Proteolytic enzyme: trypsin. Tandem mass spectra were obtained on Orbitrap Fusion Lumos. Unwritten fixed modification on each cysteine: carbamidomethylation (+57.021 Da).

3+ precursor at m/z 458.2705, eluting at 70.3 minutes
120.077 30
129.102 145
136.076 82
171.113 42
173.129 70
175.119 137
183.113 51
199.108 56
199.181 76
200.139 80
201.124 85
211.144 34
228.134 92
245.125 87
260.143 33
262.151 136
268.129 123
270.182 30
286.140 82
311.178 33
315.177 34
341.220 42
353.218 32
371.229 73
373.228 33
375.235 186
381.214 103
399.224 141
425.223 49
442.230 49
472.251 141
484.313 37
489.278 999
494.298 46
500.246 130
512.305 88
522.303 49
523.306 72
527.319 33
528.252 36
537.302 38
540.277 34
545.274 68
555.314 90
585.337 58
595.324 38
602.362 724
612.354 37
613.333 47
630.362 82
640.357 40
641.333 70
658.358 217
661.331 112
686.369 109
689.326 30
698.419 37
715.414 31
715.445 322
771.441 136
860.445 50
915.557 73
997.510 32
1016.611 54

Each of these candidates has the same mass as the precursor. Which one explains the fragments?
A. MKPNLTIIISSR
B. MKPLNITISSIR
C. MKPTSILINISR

Answer: C, MKPTSILINISR. Matched b and y fragment ions: 4 for A, 4 for B and 12 for C.

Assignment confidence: 98%
Peak labels:
mz,ion
171.11,int PT-CO
173.13,int SI-CO
175.12,y1
183.11,int SI-H2O
199.11,int PT
200.14,int IN-CO
201.12,int SI
228.13,int IN
245.13,y2-NH3
260.14,b2
262.15,y2
268.13,int PTS-H2O
286.14,int PTS
341.22,int LIN
375.24,y3
399.22,int PTSI
472.25,y4-NH3
489.28,y4
512.31,int PTSIL
528.25,b5-NH3
545.27,b5
585.34,y5-NH3
602.36,y5
630.36,a6
641.33,b6-NH3
658.36,b6
698.42,y6-NH3
715.45,y6
771.44,b7
915.56,y8
1016.61,y9